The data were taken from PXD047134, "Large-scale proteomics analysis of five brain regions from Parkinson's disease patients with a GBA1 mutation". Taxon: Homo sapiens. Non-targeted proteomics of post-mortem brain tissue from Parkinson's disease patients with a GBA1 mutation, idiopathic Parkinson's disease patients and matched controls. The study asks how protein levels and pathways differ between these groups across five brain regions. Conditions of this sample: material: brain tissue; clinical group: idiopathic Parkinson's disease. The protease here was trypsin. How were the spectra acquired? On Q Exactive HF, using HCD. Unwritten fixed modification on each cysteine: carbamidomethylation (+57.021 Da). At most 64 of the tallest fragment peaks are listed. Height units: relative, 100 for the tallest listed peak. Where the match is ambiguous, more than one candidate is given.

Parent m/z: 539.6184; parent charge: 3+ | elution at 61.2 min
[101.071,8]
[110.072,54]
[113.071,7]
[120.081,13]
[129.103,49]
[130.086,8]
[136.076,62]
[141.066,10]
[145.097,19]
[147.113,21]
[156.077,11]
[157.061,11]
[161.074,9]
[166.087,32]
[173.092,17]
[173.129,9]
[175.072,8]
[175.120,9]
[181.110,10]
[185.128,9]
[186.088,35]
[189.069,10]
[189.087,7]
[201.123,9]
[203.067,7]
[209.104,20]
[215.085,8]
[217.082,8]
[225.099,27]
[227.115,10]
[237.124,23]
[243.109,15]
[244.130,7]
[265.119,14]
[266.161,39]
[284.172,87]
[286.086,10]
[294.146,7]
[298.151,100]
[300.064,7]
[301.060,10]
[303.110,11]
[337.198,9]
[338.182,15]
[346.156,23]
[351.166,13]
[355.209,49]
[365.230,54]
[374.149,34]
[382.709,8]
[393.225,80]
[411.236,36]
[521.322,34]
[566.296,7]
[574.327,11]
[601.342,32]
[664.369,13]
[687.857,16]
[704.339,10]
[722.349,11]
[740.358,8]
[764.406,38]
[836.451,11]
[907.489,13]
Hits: {"SHILDSSIYSNRPK": 0.99}
PTMs: none; Formula: C70H113N21O23; Monoisotopic mass: 1615.8318 Da; Error: +1.0 ppm; Matched intensity: 25%; Bonds covered: 7 of 13; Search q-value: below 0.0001; Protein: Transmembrane protein 132B (TMEM132B, Q14DG7); Residues: 122-135; Protein's organism: Homo sapiens
Fragment assignments:
[101.071,8] = ?
[110.072,54] = immonium H
[113.071,7] = ?
[120.081,13] = ?
[129.103,49] = y1-H2O
[130.086,8] = y1-NH3
[136.076,62] = immonium Y
[141.066,10] = ?
[145.097,19] = ?
[147.113,21] = y1
[156.077,11] = ?
[157.061,11] = ?
[161.074,9] = ?
[166.087,32] = ?
[173.092,17] = ?
[173.129,9] = ?
[175.072,8] = ?
[175.120,9] = ?
[181.110,10] = ?
[185.128,9] = ?
[186.088,35] = ?
[189.069,10] = ?
[189.087,7] = ?
[201.123,9] = ?
[203.067,7] = ?
[209.104,20] = ?
[215.085,8] = ?
[217.082,8] = ?
[225.099,27] = b2
[227.115,10] = ?
[237.124,23] = ?
[243.109,15] = ?
[244.130,7] = ?
[265.119,14] = ?
[266.161,39] = ?
[284.172,87] = ?
[286.086,10] = ?
[294.146,7] = ?
[298.151,100] = ?
[300.064,7] = ?
[301.060,10] = ?
[303.110,11] = ?
[337.198,9] = ?
[338.182,15] = b3
[346.156,23] = ?
[351.166,13] = ?
[355.209,49] = ?
[365.230,54] = ?
[374.149,34] = ?
[382.709,8] = y6++
[393.225,80] = ?
[411.236,36] = ?
[521.322,34] = ?
[566.296,7] = b5
[574.327,11] = ?
[601.342,32] = y5
[664.369,13] = ?
[687.857,16] = ?
[704.339,10] = ?
[722.349,11] = b7-H2O
[740.358,8] = b7
[764.406,38] = y6
[836.451,11] = ?
[907.489,13] = ?